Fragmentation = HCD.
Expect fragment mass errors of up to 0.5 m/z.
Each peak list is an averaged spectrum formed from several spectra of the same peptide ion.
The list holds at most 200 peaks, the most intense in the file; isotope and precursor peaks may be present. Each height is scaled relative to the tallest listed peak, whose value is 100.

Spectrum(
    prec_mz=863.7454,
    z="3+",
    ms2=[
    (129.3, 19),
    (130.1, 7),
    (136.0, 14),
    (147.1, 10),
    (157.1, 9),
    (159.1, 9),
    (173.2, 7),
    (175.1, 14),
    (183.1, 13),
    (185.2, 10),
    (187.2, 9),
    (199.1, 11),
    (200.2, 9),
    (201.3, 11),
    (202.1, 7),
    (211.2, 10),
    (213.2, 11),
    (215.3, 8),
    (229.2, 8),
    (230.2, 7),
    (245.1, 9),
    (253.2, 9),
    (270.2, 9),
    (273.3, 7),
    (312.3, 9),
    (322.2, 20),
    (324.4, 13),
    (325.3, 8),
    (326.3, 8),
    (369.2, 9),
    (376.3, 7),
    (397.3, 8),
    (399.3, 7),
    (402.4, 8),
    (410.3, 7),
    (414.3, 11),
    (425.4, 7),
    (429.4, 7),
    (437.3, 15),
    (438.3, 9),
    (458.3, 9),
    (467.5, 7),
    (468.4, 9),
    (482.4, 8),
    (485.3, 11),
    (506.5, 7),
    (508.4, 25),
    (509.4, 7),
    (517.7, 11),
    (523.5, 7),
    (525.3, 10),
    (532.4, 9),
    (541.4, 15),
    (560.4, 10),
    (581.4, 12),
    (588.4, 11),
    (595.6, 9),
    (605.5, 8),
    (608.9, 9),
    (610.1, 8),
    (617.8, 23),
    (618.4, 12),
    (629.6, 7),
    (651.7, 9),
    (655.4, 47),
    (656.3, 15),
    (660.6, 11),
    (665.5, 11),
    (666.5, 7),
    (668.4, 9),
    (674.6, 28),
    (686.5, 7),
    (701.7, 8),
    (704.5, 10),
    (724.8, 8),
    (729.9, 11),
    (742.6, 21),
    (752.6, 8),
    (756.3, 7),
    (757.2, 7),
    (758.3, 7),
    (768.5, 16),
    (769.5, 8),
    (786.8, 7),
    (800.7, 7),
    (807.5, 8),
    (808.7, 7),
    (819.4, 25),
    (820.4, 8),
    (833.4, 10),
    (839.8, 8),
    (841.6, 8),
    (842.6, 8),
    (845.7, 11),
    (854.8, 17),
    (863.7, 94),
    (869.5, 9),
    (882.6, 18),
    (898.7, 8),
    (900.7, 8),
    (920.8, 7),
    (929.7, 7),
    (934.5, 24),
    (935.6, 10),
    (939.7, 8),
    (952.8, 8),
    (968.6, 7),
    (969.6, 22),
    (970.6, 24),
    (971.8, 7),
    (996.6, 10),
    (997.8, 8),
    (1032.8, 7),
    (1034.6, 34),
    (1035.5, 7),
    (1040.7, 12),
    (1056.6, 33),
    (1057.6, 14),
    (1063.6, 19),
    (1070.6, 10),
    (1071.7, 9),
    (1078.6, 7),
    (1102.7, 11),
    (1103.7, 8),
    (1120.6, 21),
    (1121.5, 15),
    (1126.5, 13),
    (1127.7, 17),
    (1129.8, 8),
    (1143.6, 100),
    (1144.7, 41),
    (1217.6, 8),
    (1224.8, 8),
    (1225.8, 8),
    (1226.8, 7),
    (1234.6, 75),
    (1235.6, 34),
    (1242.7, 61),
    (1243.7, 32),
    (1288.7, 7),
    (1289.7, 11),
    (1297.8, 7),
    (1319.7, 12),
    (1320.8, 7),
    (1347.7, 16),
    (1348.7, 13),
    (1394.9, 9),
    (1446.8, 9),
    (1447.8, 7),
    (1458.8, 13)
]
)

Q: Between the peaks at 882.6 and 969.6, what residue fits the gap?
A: Gap 87.0: serine (S), residue mass 87.0.

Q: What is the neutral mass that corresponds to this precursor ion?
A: With 1.00728 as the proton mass, (m/z − 1.00728) × 3 = 2588.214 Da.

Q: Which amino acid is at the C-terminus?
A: Phenylalanine, F.

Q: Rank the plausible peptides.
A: LRVGDYDDEGNIVSSSNIFADRF (99%)

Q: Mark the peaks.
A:
- y10, 1143.6
- b11, 1234.6
- y11, 1242.7
- y5, 655.4
- y10 isotope, 1144.7
- b11 isotope, 1235.6
- y9, 1056.6
- y11 isotope, 1243.7
- b12++, 674.6
- b7, 819.4
- y4, 508.4
- b8, 934.5
- b11++, 617.8
- y8, 969.6
- b10, 1120.6
- y2, 322.2
- y7, 882.6
- y6, 768.5
- b12, 1347.7
- y5 isotope, 656.3
- b10 isotope, 1121.5
- y3, 437.3
- b5, 541.4
- y9 isotope, 1057.6
- b12 isotope, 1348.7
- y8++, 485.3
- b12-H2O++, 665.5
- b8 isotope, 935.6
- b6, 704.5
- b3++, 185.2
- b2, 270.2
- b9++, 532.4
- b13, 1446.8
- b7 isotope, 820.4
- y6 isotope, 769.5
- b13 isotope, 1447.8
- y4 isotope, 509.4
- b7++, 410.3
- b6-H2O, 686.5